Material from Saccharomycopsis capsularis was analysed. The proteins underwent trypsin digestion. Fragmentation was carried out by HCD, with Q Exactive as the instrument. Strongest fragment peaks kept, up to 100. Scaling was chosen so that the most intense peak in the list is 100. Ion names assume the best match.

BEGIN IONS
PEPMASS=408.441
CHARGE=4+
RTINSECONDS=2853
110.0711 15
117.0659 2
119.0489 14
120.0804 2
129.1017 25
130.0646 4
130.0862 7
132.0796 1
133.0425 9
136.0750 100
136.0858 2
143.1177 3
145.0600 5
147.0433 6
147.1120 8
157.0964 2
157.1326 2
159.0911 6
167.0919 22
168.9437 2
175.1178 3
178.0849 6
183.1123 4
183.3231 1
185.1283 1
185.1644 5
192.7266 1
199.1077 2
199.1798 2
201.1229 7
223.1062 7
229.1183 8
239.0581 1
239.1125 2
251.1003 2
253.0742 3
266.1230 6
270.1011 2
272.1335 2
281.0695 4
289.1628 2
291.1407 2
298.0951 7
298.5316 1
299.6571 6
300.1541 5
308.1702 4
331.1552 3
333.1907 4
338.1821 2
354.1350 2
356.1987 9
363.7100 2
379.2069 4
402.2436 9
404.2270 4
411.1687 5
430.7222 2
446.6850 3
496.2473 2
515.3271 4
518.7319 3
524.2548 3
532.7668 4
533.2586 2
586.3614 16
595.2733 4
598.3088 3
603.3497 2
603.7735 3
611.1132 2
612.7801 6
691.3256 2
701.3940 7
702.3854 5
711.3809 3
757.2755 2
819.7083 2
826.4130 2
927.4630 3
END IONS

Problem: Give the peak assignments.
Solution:
immonium H	110.0711
int(SG-CO)	117.0659
y1-H2O	129.1017
y1-NH3	130.0862
immonium C(cam)	133.0425
immonium Y	136.0750
int(SG)	145.0600
y1	147.1120
int(GV)	157.0964
immonium W	159.0911
int(DL-CO)	201.1229
a2	223.1062
int(DL)	229.1183
int(HT)	239.1125
b2	251.1003
int(H[Carbamidomethyl]A)	266.1230
int(C[Carbamidomethyl]H-CO)	270.1011
y4-NH3 2+	291.1407
int(C[Carbamidomethyl]H)	298.0951
y4 2+	299.6571
int(LH[Carbamidomethyl])	308.1702
y2	333.1907
y5 2+	356.1987
int(LH[Carbamidomethyl]A)	379.2069
y3	404.2270
y8-NH3 2+	524.2548
y8 2+	532.7668
y4	598.3088
y9-H2O 2+	603.7735
y9 2+	612.7801
y6	826.4130
y7	927.4630

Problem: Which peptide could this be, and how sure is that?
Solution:
1. YSGVC[Carbamidomethyl]HTDLH[Carbamidomethyl]AWK: 0.90

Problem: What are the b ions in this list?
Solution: b2.

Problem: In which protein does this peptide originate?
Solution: alcohol dehydrogenase (DASC09_039150, A0AAV5QQL7, Saccharomycopsis crataegensis), residues 71 to 83 (not unique: other genes encoding it, 2).

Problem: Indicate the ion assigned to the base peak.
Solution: It is immonium Y at m/z 136.0750: the immonium ion of tyrosine.